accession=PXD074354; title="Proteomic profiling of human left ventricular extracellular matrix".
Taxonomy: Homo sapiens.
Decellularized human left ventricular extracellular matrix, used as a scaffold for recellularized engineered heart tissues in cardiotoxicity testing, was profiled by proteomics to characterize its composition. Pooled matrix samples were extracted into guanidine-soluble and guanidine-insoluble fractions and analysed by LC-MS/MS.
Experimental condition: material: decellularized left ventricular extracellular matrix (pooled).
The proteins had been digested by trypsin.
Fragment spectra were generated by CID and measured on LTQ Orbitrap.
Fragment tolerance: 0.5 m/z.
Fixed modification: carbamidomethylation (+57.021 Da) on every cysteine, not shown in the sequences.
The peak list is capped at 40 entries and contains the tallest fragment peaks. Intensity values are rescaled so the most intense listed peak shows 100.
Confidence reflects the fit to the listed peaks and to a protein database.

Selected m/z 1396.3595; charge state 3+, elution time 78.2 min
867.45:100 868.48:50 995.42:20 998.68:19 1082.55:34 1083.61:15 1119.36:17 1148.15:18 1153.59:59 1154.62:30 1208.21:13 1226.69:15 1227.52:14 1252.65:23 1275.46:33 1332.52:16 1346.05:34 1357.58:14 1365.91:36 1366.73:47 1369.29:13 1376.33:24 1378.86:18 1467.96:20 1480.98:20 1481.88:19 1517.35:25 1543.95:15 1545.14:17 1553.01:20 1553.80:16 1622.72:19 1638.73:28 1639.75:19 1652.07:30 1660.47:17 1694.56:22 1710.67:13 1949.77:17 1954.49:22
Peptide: YTLSYTAGPQGSPLSDPDVQITGNN[Deamidated]IMLVASQPALQGPER (25%) / YTLSYTAGPQGSPLSDPDVQITGN[Deamidated]NIMLVASQPALQGPER (25%) / YTLSYTAGPQGSPLSDPDVQ[Deamidated]ITGNNIMLVASQPALQGPER (20%) / YTLSYTAGPQGSPLSDPDVQITGNNIMLVASQPALQGPER selected as M+1 (15%)
Source protein: Basement membrane-specific heparan sulfate proteoglycan core protein (HSPG2, P98160)
What each peak is for the leading candidate: 867.45 (y8); 868.48 (y8 isotope); 995.42 (y9); 1082.55 (y10 or b10); 1153.59 (y11); 1154.62 (y11 isotope); 1226.69 (y23^2 or b12); 1252.65 (y12); 1275.46 (y24^2); 1332.52 (y25^2); 1346.05 (b26^2); 1365.91 (y13); 1376.33 (y26^2); 1638.73 (b16); 1639.75 (b16 isotope); 1652.07 (b32-H2O^2); 1694.56 (y33^2); 1949.77 (b19)